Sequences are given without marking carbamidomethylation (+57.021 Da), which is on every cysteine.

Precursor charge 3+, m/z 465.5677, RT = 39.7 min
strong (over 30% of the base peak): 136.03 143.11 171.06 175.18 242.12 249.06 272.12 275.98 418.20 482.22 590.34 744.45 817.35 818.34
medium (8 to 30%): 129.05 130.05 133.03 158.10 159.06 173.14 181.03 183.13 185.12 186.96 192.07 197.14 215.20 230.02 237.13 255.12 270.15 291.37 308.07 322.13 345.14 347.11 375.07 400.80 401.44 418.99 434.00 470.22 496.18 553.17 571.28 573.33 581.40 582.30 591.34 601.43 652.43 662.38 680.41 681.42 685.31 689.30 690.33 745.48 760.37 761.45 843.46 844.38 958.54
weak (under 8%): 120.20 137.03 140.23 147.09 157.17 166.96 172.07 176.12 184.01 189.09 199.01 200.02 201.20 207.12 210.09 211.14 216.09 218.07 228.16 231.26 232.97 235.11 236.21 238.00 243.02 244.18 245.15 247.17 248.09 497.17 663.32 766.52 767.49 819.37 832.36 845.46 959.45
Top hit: LYCDVYVHAVR (99%)
Mods: only the fixed ones
Chemical formula: C63H95N17O17S
Precursor error: +0.0 ppm
Share of listed intensity explained: 28%
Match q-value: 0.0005
Taxon: Mycolicibacterium smegmatis
Neutral mass: 1393.681 Da
Stretches of unproven order: L1-C3, A9-V10
Marked peaks:
136.03 immonium Y
157.17 y1-18
158.10 y1-17
173.14 y3^2
175.18 y1
249.06 a2 or y6^3
291.37 y5^2
345.14 y3
482.22 y4
581.40 y5
582.30 y5 M+1
744.45 y6
745.48 y6 M+1
843.46 y7
844.38 y7 M+1
958.54 y8
959.45 y8 M+1

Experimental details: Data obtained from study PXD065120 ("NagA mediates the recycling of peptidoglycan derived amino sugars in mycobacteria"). Species: Mycolicibacterium smegmatis. Experimental condition: material: whole cells; medium: Middlebrook 7H9; time: mid-exponential phase (OD600 0.8); genotype: nagA deletion mutant. Digestion enzyme: trypsin. Recorded on Orbitrap Fusion. The fragment scans are low resolution (about ±0.5 m/z).